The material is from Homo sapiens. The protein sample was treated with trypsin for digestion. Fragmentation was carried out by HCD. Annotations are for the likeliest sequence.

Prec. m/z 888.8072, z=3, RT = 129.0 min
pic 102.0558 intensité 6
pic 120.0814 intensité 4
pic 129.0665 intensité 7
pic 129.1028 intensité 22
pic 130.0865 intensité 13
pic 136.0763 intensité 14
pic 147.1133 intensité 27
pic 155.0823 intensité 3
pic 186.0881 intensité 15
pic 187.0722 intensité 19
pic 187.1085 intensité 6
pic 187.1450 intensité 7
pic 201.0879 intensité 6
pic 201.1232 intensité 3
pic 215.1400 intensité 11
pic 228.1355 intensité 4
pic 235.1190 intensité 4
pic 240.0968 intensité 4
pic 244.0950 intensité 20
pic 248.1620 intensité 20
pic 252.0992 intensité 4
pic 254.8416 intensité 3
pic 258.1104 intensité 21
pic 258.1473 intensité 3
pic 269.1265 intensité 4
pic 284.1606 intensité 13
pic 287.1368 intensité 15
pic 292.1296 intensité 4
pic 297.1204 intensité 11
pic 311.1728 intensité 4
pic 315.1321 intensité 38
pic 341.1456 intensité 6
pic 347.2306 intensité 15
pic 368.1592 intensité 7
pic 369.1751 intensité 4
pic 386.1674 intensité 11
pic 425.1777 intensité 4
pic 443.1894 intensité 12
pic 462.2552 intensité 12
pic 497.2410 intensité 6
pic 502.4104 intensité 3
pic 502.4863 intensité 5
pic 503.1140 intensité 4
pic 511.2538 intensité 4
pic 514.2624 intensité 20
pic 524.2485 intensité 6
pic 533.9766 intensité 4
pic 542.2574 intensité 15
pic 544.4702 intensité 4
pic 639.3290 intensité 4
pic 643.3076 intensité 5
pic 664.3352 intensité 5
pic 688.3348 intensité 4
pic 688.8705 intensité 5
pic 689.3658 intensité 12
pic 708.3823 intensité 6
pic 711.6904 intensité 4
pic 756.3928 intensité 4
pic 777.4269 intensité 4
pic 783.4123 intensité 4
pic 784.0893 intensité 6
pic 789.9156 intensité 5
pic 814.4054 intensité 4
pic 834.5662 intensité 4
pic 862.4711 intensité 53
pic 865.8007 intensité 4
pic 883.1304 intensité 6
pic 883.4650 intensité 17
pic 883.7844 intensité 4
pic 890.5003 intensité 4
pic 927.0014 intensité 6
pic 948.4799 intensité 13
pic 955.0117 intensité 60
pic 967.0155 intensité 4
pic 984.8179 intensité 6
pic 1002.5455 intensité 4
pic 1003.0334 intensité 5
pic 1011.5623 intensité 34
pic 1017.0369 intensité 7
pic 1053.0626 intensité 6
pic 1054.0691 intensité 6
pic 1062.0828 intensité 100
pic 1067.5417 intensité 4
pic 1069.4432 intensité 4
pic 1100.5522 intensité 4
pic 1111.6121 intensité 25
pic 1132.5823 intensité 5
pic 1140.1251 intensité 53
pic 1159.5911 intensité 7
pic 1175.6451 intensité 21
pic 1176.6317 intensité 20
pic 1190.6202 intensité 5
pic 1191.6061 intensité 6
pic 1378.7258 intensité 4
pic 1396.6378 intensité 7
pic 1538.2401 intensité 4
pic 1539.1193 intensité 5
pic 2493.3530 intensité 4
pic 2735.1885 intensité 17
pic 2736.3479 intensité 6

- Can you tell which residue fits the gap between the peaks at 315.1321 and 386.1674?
  For a gap of 71.0353, the match is alanine (A), with residue mass 71.0371.

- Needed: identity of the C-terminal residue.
  That is lysine (K).

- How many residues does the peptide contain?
  Its length is 26 residues.

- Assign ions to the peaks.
  147.11: y1
248.16: y2
347.23: y3
462.26: y4
777.43: y7
688.87: y12++
862.47: y15++
955.01: y17++
1011.56: y18++
1062.08: y19++
1111.61: y20++
1140.13: y21++
1175.65: y22++
129.07: b2
186.09: b3
315.13: b4
386.17: b5
443.19: b6
542.26: b7
643.31: b8
756.39: b9
1159.59: b23++
129.10: y1-H2O
130.09: y1-NH3
1002.55: y18-H2O++
1003.03: y18-NH3++
1053.06: y19-H2O++
297.12: b4-H2O
368.16: b5-H2O
425.18: b6-H2O
524.25: b7-H2O
287.14: a4
514.26: a7
883.13: p-NH3+++
187.07: internal GE
187.15: internal TL-CO
201.09: internal EA
201.12: internal VT
215.14: internal TL
228.14: internal AGV
235.12: internal PH
240.10: internal GEA-H2O
244.10: internal QD
258.11: internal GEA
258.15: internal GVT
102.06: imm(E)
883.47: p-NH3+++ isotope

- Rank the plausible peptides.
  AGGEAGVTLGQPHLSRQDLTTLDVTK
Match confidence: 0.99